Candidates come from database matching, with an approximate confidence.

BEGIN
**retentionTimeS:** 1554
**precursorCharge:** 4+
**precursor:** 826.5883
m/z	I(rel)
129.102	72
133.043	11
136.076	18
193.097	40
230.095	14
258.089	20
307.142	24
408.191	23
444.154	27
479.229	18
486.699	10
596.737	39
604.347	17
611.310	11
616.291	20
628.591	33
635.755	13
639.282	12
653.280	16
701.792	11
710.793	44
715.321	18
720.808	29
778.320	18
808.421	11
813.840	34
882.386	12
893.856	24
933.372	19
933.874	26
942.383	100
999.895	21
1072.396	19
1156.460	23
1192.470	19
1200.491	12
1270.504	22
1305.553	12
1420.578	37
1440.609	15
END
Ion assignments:
y2 +C[Carbamidomethyl]K: 307.142
y3 +T: 408.191
y4 +A: 479.229
y5 +H: 616.291
y7 +HE: 882.386
y10 +GGC[Carbamidomethyl]: 1156.460
y11 +N: 1270.504
y11^2: 635.755
y13 +GL: 1440.609
y13^2: 720.808
y14^2 +D: 778.320
y15^2 +A: 813.840
y16^2 +C[Carbamidomethyl]: 893.856
y17^2 +P: 942.383
y17^3: 628.591
y18^2 +D: 999.895
b7: 715.321
b11: 1192.470
b11^2: 596.737
b12 +I: 1305.553
b12^2: 653.280
b13 +D: 1420.578
b13^2: 710.793
y1-18: 129.102
y17-18^2: 933.372
y17-17^2: 933.874
b13-18^2: 701.792
a2: 193.097
int(PC[Carbamidomethyl]-28): 230.095
int(PC[Carbamidomethyl]): 258.089
int(DPC[Carbamidomethyl]A): 444.154
immonium C(cam): 133.043
immonium Y: 136.076
Assignment: GYKGDGHSC[Carbamidomethyl]TEIDPC[Carbamidomethyl]ADGLNGGC[Carbamidomethyl]HEHATC[Carbamidomethyl]K
Confidence: 0.99
Bonds covered: 15 of 29; Source protein: Stabilin-2 (STAB2, Q8WWQ8); Taxon: Homo sapiens; Observed mass: 3302.324 Da; Residues the ladder does not order: G1-H7, S8-E11, G18-L19, G21-C23, H24-E25, C29-K30

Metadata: Species: Homo sapiens. Sample details: material: cultured cells incubated with human plasma; treatment: human plasma and biotin (TurboID proximity labeling); extract: streptavidin pull-down of biotinylated proteins. The enzyme used for digestion was trypsin. The mass spectrometer used was Q Exactive, with HCD as the fragmentation method.